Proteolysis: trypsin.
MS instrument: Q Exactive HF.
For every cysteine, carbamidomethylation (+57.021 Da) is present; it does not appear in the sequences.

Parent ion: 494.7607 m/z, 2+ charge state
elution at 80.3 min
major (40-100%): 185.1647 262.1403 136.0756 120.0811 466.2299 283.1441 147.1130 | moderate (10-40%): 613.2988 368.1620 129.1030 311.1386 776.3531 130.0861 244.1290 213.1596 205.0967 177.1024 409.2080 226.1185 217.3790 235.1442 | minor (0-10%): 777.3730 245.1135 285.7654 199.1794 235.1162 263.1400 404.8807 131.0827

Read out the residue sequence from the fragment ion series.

The precursor at m/z 494.7607, charge 2+, has a neutral mass of 987.507 Da.

y series | from C-terminus | start H2O + H+ (19.018):
y1 147.1130: +128.0952 = K
y2 262.1403: +115.0273 = D
y3 409.2080: +147.0677 = F
y4 466.2299: +57.0219 = G
y5 613.2988: +147.0689 = F
Final y -> MH+: 375.22 = a gap, left open

Reading, N- to C-terminus: <gap 375.22>FGFDK (unresolved stretches are given as masses).

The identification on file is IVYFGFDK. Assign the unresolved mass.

375.22: IVY, 375.216 by calculation
Calculated mass 987.507 Da; observed 987.507 Da.

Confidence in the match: 99%
Marked peaks: Imm-F 120.0811, y1-18 129.1030, y1-17 130.0861, Imm-Y 136.0756, y1 147.1130, internal FG-28 177.1024, a2 185.1647, internal FG 205.0967, b2 213.1596, internal VY-28 235.1442, y2-18 244.1290, y2-17 245.1135, y2 262.1403, internal VY 263.1400, internal YF-28 283.1441, internal YF 311.1386, internal YFG 368.1620, y3 409.2080, y4 466.2299, y5 613.2988